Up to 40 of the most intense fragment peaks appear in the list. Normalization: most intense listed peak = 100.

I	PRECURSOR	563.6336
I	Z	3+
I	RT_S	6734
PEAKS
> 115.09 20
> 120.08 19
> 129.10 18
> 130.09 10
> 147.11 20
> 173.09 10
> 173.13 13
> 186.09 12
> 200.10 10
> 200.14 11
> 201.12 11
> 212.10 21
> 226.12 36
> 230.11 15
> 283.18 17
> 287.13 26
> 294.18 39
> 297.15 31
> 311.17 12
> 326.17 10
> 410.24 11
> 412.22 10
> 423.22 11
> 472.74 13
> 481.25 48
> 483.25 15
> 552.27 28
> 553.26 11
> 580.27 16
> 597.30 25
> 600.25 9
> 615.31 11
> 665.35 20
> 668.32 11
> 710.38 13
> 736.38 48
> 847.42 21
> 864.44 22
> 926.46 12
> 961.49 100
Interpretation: AGTVTANIPQAIEEFK 99%
PTMs: none; Calculated monoisotopic mass: 1687.8781 Da; Share of listed intensity explained: 87%; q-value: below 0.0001; Order not shown by the fragments: A1-T3, V4-N7
Annotated peaks:
y1 147.11
y2 294.18
y3 423.22
y4 552.27
y5 665.35
y6 736.38
y7 864.44
y8 961.49
y8(2+) 481.25
b3 230.11
b7 615.31
y1-H2O 129.10
y1-NH3 130.09
y7-NH3 847.42
y8-NH3(2+) 472.74
b3-H2O 212.10
b4-H2O 311.17
b5-H2O 412.22
b6-H2O 483.25
b7-H2O 597.30
b8-H2O 710.38
internal TA 173.09
internal TV-CO 173.13
internal AN 186.09
internal QA 200.10
internal TV 201.12
internal PQ 226.12
internal TAN 287.13
internal PQA 297.15
internal IPQA 410.24
internal PQAIEE 668.32
Imm-F 120.08

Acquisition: Conditions of this sample: organism: Arabidopsis thaliana; strain: Col-0; material: purified chloroplasts from rosette leaves; time: about 9 weeks after sowing; medium: potting mix, short day (10 h light); extract: PreOmics iST lysis, S-trap tryptic digest. Enzyme: trypsin. Mass spectrometer: Q Exactive HF. Fragmentation method: HCD.